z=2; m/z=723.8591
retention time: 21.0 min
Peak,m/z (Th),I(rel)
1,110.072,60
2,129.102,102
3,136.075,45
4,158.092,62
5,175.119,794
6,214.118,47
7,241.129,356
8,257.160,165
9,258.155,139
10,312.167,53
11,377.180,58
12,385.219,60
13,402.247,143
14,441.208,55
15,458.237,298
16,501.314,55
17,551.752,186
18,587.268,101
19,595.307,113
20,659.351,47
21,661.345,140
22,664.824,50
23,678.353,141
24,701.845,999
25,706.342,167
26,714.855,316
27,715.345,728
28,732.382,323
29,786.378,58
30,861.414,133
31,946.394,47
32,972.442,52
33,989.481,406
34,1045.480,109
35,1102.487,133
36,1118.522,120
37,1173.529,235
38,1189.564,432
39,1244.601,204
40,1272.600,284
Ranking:
#1 TRAEQEAC(+57.02)VGAVR (confidence 99%)
Chemical formula: C57H99N21O21S; Theoretical neutral mass: 1445.7045 Da; Precursor mass error: -0.6 ppm; Matched intensity: 78%; Bond coverage: 11 of 12; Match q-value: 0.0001; From protein: Pyrroloquinoline-quinone synthase (pqqC, A0ABX6EKJ2); Observed mass: 1445.704 Da; Residues whose order the peaks leave open: T1-R2
Fragment assignments: 175.119 y1; 402.247 y4; 501.314 y5; 661.345 y6; 732.382 y7; 861.414 y8; 989.481 y9; 1118.522 y10; 1189.564 y11; 258.155 b2; 458.237 b4; 715.345 b6; 786.378 b7; 946.394 b8; 1045.480 b9; 1102.487 b10; 551.752 b10²⁺; 1173.529 b11; 587.268 b11²⁺; 1272.600 b12; 158.092 y1-NH3; 257.160 y2-NH3; 385.219 y4-NH3; 972.442 y9-NH3; 664.824 y12-NH3²⁺; 241.129 b2-NH3; 312.167 b3-NH3; 441.208 b4-NH3; 1244.601 a12; 714.855 precursor-H2O²⁺

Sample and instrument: This sample is of Methylocystis hydrogenophila origin. Conditions of this sample: strain: SC2; material: cells. enzyme=trypsin. Run on Q Exactive.